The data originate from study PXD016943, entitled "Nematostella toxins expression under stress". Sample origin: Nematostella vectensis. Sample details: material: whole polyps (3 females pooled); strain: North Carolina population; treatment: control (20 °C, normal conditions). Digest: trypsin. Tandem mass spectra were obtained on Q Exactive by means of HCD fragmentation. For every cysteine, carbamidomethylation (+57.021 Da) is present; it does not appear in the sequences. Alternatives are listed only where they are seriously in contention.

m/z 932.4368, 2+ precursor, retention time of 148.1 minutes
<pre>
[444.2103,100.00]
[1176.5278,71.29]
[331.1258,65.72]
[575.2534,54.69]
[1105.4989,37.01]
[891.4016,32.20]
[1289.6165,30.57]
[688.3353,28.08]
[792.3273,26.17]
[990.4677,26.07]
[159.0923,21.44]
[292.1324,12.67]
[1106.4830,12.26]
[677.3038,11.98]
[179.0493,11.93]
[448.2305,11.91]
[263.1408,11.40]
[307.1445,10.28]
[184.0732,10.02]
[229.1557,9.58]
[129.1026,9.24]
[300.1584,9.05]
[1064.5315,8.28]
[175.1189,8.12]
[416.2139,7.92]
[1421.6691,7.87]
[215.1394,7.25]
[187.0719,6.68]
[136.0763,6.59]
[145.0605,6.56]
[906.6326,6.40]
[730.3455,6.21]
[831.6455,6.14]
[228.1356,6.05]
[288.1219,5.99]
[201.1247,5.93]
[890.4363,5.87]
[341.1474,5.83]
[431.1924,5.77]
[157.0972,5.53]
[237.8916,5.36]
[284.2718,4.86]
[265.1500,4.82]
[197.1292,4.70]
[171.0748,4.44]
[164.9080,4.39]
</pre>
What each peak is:
* 175.1189 = y1
* 448.2305 = y3
* 677.3038 = y5
* 792.3273 = y6
* 891.4016 = y7
* 990.4677 = y8
* 1105.4989 = y9
* 1176.5278 = y10
* 1289.6165 = y11
* 145.0605 = b1
* 331.1258 = b3
* 444.2103 = b4
* 575.2534 = b5
* 688.3353 = b6
* 184.0732 = b2-H2O
* 416.2139 = a4
* 187.0719 = internal-GE
* 300.1584 = internal-GEL
* 159.0923 = imm. W
Proposed peptide: (carb)-TGELMLADVVDNDSWR, probability 90%
Mods: carbamylation on the N-terminus
Chemical formula: C78H122N22O29S
Calculated mass: 1862.8469 Da
Matched intensity: 74%
Backbone bonds with an ion: 12 of 15
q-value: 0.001
Protein match: PurE domain-containing protein (NEMVEDRAFT_v1g142804, A7T273)
Location: 198-213
Species: Nematostella vectensis
Observed mass: 1862.859 Da
Order not shown by the fragments: G2-E3, N12-D13, S14-W15